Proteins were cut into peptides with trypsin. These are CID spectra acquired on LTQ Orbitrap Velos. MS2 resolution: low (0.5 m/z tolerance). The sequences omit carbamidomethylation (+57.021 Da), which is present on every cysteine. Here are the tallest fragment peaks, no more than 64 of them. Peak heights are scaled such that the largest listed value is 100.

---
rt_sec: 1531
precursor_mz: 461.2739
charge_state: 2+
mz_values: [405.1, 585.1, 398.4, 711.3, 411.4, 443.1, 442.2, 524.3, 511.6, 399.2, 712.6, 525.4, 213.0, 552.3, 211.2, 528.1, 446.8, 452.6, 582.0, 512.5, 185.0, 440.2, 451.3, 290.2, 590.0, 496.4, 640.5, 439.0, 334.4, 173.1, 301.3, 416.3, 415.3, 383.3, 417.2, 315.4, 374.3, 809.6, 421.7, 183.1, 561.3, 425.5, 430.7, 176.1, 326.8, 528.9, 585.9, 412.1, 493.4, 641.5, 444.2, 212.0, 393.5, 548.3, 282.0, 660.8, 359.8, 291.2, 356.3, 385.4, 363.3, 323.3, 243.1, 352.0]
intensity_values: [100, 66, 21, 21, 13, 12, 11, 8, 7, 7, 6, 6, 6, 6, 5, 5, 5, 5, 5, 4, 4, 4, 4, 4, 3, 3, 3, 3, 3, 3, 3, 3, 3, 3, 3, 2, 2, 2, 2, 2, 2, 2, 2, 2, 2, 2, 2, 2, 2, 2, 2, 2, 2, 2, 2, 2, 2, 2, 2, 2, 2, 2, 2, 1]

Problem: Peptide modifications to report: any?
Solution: No modification to report.

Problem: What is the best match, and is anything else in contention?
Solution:
* LPAEIPPGK	99%

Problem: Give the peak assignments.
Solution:
m/z 301.3: y3
m/z 398.4: y4
m/z 640.5: y6
m/z 711.3: y7
m/z 405.1: y8^2
m/z 211.2: b2
m/z 411.4: b4
m/z 524.3: b5

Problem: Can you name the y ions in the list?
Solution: y3, y4, y6, y7 and y8.